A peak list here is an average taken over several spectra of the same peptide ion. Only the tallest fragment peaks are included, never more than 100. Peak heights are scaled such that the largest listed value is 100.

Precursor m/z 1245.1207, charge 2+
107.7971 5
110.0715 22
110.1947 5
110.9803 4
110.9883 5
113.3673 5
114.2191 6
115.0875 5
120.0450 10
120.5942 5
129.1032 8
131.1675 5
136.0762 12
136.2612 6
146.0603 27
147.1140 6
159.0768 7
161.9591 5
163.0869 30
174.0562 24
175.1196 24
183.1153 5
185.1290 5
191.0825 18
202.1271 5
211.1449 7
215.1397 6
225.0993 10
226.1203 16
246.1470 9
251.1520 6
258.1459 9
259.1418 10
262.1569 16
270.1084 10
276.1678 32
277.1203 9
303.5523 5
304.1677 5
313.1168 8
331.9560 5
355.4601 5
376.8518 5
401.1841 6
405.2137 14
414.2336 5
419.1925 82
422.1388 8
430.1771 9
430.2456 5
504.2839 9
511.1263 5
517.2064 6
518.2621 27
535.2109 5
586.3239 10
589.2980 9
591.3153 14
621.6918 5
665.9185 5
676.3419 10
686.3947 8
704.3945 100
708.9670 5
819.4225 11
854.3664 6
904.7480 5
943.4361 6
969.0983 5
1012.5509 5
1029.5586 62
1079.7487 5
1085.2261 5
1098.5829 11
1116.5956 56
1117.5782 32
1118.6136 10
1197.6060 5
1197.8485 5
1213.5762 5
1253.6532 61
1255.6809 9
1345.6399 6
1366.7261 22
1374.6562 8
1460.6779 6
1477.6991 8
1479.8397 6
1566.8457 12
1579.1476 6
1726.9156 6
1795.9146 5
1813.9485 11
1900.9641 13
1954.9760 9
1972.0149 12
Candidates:
  DLW[Trp->Kynurenin]VASSC[Carbamidomethyl]SLLHSPIDLSVETR	very strong
Explained intensity: 60%
Organism: Escherichia coli
Residues the ladder does not order: D1-W3, P14-I15
Fragment assignments: {"y1": 175.1196, "y2": 276.1678, "y3": 405.2137, "y4": 504.2839, "y5": 591.3153, "y6": 704.3945, "y7": 819.4225, "y9": 1029.5586, "y10": 1116.5956, "y11": 1253.6532, "y12": 1366.7261, "y13": 1479.8397, "y14": 1566.8457, "y15": 1726.9156, "y16": 1813.9485, "y17": 1900.9641, "y18": 1972.0149, "b3": 419.1925, "b4": 518.2621, "b5": 589.2980, "b6": 676.3419, "b13": 1460.6779, "y2-NH3": 259.1418, "y6-H2O": 686.3947, "y9-NH3": 1012.5509, "y10-H2O": 1098.5829, "y16-H2O": 1795.9146, "y18-NH3": 1954.9760, "b3-H2O": 401.1841, "int. AS": 159.0768, "int. PI": 211.1449, "int. HS": 225.0993, "int. LH": 251.1520, "int. VAS": 258.1459, "int. LW[Trp->Kynurenin]": 304.1677, "int. SSC[Carbamidomethyl]S": 422.1388, "immonium H": 110.0715}

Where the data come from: Organism(s): Escherichia coli. Fragmentation mode: HCD.